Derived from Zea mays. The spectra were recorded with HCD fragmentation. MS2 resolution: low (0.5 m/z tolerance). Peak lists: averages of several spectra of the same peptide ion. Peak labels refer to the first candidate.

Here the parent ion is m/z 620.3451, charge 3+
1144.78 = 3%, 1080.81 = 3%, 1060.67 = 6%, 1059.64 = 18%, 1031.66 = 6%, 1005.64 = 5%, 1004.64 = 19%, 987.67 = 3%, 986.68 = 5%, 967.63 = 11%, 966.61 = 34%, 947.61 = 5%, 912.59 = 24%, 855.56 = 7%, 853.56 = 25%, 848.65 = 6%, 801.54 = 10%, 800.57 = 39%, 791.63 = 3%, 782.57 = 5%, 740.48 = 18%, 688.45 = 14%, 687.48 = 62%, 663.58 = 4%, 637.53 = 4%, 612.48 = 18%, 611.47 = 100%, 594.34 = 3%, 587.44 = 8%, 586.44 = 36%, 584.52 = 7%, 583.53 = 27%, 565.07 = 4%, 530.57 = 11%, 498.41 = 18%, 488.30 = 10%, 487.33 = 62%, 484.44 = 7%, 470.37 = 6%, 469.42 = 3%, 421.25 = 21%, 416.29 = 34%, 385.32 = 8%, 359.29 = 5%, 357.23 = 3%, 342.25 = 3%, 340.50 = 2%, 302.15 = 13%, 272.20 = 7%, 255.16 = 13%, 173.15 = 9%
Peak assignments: y2 +PR = 272.20 | y3 +S = 359.29 | y4 +G = 416.29 | y5 +A = 487.33 | y6 +V = 586.44 | y7 +T = 687.48 | y8 +L = 800.57 | y9 +F = 947.61 | y10 +G = 1004.64 | b3 +IRD = 385.32 | b4 +L = 498.41 | b5 +I = 611.47 | b7 +PM(ox) = 855.56 | b8 +G = 912.59 | b9 +F = 1059.64 | b9++ = 530.57 | b11++ +LT = 637.53 | y2-NH3 = 255.16 | y3-NH3 = 342.25 | y5-H2O = 469.42 | y8-H2O = 782.57 | y10-H2O = 986.68 | a3 = 357.23 | a5 = 583.53 | y5 M+1 = 488.30 | y6 M+1 = 587.44 | b5 M+1 = 612.48 | y7 M+1 = 688.45 | y8 M+1 = 801.54 | y10-H2O M+1 = 987.67 | y10 M+1 = 1005.64 | b9 M+1 = 1060.67
Interpretation: IRDLIPM(ox)GFLTVAGSPR [very strong, 99%]
Theoretical neutral mass: 1858.0135 Da
Share of listed intensity explained: 76%
Bonds covered: 12 of 16
Residues the ladder does not order: I1-D3, P6-M7, P16-R17